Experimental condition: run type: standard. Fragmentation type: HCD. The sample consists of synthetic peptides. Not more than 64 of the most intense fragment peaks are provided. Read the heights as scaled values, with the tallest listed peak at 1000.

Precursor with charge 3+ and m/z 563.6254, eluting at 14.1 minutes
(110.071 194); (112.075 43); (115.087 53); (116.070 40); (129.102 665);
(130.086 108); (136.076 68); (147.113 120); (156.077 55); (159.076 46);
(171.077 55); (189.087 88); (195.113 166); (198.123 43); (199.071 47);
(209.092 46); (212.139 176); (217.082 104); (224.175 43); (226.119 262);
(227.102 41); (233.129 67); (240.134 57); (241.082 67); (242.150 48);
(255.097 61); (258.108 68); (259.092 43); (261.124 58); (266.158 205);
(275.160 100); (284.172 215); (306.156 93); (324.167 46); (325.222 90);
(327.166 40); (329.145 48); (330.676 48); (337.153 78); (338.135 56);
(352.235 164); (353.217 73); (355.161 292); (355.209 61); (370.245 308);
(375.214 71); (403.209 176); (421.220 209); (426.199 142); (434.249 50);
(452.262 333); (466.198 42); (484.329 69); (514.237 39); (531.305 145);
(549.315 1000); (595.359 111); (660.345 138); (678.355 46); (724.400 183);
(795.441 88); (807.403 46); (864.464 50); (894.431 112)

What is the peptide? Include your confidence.
KIQPQEASEEPPAHK [firm, 99%]

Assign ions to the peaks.
147.113 y1; 284.172 y2; 355.209 y3; 452.262 y4; 549.315 y5; 275.160 y5++; 678.355 y6; 807.403 y7; 894.431 y8; 370.245 b3; 595.359 b5; 724.400 b6; 795.441 b7; 129.102 y1-H2O; 130.086 y1-NH3; 434.249 y4-H2O; 660.345 y6-H2O; 330.676 y6-H2O++; 224.175 b2-H2O; 352.235 b3-H2O; 353.217 b3-NH3; 864.464 b8-H2O; 159.076 int AS; 189.087 int SE-CO; 195.113 int PP; 198.123 int QP-CO; 199.071 int SE-H2O; 209.092 int EP-H2O; 217.082 int SE; 226.119 int QP; 227.102 int EP; 241.082 int EE-H2O; 242.150 int IQ; 258.108 int QE; 259.092 int EE; 306.156 int PAH; 329.145 int QEA; 337.153 int PQE-H2O; 355.161 int PQE; 403.209 int PPAH; 426.199 int PQEA; 110.071 imm H

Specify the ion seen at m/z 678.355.
The peak at m/z 678.355 is the ion y6, which here means the last 6 residues (EPPAHK), charge 1+.